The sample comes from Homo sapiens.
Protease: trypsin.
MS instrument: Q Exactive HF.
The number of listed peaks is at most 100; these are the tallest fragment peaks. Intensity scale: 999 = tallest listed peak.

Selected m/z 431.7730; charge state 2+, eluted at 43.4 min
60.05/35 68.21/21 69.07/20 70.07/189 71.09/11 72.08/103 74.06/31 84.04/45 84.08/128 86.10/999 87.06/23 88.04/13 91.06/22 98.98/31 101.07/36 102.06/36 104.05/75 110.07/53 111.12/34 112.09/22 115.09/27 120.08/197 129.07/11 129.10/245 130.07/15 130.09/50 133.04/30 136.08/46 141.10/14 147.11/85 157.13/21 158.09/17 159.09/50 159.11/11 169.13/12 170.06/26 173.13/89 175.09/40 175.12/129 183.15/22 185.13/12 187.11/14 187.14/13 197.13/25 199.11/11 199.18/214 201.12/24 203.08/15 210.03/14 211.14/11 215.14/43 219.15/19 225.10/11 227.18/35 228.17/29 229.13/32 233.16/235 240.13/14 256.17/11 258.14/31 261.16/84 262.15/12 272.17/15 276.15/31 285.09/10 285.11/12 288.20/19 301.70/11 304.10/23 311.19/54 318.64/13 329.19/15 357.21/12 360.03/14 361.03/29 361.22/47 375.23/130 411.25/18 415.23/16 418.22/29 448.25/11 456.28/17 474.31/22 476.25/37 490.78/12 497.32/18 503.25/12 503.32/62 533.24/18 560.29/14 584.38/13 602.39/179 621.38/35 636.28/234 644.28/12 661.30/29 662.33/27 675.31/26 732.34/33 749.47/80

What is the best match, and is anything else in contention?
LFVKVEK
Probability: 0.99
Alternatives: none found

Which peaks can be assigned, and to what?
[(147.11, "y1"), (276.15, "y2"), (375.23, "y3"), (503.32, "y4"), (602.39, "y5"), (301.70, "y5^2"), (261.16, "b2"), (129.10, "y1-H2O"), (130.09, "y1-NH3"), (258.14, "y2-H2O"), (357.21, "y3-H2O"), (584.38, "y5-H2O"), (233.16, "a2"), (228.17, "internal-VK"), (456.28, "internal-VKVE"), (474.31, "internal-FVKV"), (72.08, "imm(V)"), (84.04, "imm(E-H2O)"), (84.08, "imm(K-NH3)"), (86.10, "imm(L/I)"), (102.06, "imm(E)"), (120.08, "imm(F)")]

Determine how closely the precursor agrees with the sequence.
The calculated m/z is 431.7735, so the error is -1.1 ppm.